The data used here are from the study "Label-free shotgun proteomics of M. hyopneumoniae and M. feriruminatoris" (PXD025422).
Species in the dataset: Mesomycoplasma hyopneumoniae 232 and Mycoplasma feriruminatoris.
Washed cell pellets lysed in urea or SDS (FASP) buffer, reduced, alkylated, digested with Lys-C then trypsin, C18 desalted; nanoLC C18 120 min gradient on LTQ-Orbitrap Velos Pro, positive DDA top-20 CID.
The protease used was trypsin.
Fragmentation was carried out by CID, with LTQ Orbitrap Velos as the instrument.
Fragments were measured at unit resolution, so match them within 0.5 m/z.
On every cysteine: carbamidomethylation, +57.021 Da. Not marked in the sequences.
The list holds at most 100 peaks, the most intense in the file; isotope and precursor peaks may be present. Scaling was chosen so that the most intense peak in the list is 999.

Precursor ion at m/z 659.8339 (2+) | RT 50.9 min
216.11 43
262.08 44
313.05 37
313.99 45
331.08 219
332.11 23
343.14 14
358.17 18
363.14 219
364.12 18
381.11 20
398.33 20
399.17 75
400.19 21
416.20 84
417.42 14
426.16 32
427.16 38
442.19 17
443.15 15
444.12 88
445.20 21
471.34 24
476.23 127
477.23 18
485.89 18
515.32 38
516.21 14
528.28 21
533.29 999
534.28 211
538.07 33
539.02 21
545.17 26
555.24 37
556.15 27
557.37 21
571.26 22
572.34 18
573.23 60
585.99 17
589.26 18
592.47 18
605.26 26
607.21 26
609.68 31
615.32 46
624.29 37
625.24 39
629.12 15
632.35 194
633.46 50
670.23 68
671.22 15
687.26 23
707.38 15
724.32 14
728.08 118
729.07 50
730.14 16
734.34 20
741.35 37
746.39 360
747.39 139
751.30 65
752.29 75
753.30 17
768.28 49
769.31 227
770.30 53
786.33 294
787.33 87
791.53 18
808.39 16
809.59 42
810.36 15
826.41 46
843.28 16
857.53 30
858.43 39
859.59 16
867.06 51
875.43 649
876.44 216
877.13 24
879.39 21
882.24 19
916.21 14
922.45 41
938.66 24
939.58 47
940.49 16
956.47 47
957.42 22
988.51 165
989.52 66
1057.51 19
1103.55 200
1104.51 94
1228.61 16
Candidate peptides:
- TNDIENVGLTSR: 99%
Modifications: none | Elemental formula: C53H91N17O22 | Intensity explained: 79% | Bonds covered: 9 of 11 | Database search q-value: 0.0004 | Species: Mesomycoplasma hyopneumoniae | Residues whose order the peaks leave open: T1-N2, S11-R12
Fragment ions: [(262.08, "y2"), (363.14, "y3"), (476.23, "y4"), (533.29, "y5"), (632.35, "y6"), (746.39, "y7"), (875.43, "y8"), (988.51, "y9"), (1103.55, "y10"), (216.11, "b2"), (331.08, "b3"), (444.12, "b4"), (573.23, "b5"), (687.26, "b6"), (786.33, "b7"), (956.47, "b9"), (1057.51, "b10"), (515.32, "y5-H2O"), (615.32, "y6-NH3"), (858.43, "y8-NH3"), (313.05, "b3-H2O"), (313.99, "b3-NH3"), (426.16, "b4-H2O"), (427.16, "b4-NH3"), (555.24, "b5-H2O"), (670.23, "b6-NH3"), (768.28, "b7-H2O"), (769.31, "b7-NH3"), (826.41, "b8-NH3"), (416.20, "a4"), (545.17, "a5"), (364.12, "y3 isotope"), (445.20, "b4 isotope"), (477.23, "y4 isotope"), (534.28, "y5 isotope"), (633.46, "y6 isotope"), (671.22, "b6-NH3 isotope"), (747.39, "y7 isotope"), (770.30, "b7-NH3 isotope"), (787.33, "b7 isotope"), (859.59, "y8-NH3 isotope"), (876.44, "y8 isotope"), (957.42, "b9 isotope"), (989.52, "y9 isotope"), (1104.51, "y10 isotope")]